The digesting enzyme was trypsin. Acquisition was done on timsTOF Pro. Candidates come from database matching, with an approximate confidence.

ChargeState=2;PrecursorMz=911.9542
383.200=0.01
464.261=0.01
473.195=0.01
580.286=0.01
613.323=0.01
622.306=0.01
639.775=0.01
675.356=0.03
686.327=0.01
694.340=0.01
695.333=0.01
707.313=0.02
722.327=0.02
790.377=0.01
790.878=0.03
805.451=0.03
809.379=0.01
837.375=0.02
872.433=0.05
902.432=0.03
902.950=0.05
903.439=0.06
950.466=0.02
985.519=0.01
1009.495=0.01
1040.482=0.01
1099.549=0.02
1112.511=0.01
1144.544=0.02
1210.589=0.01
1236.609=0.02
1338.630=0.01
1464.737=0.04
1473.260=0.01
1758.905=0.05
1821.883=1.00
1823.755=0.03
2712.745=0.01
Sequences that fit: {"ELDDLHNIGHVDAAFR with an M+1 precursor": "very likely"}
Calculated mass: 1820.8806 Da
Explained intensity: 79%
Bond coverage: 10 of 15
Measured neutral mass: 1821.894 Da (M+1 peak)
Residues whose order the peaks leave open: E1-L2, G9-H10, A13-R16
Assignments:
  464.261 y4
  473.195 b4
  622.306 b11²⁺
  675.356 y12²⁺
  790.377 y14²⁺
  790.878 y14²⁺ iso1
  809.379 a7
  837.375 b7
  872.433 y8
  902.432 p-H2O²⁺
  902.950 p-NH3²⁺
  950.466 b8
  985.519 y9
  1099.549 y10
  1144.544 b10
  1236.609 y11
  1464.737 y13
  1821.883 p